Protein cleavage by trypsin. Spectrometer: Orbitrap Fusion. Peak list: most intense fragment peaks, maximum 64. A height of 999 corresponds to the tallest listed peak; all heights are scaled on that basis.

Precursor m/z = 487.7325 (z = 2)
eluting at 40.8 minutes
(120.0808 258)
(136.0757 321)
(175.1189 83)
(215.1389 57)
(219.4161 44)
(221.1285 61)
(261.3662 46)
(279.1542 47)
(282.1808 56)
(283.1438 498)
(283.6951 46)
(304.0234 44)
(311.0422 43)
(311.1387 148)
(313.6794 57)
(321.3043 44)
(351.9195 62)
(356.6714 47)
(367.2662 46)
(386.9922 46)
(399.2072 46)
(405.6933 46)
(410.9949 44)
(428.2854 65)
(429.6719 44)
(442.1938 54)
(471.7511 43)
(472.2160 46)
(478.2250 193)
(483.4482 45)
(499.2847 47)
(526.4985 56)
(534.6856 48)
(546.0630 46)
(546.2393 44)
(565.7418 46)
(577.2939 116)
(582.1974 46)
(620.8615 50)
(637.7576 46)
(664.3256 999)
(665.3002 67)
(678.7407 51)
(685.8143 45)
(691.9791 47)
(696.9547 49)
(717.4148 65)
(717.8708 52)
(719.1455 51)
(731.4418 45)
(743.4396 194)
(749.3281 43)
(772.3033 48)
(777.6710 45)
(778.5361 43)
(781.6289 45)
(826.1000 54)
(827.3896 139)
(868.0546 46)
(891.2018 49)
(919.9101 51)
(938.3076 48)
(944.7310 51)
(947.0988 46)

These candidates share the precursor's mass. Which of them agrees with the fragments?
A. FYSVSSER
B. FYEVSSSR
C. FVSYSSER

A

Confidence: 99%
Matched peaks: 664.3256 [y6]; 283.1438 [a2]; 136.0757 [Imm-Y]; 120.0808 [Imm-F]; 478.2250 [y4]; 311.1387 [b2]; 827.3896 [y7]; 577.2939 [y5]; 175.1189 [y1]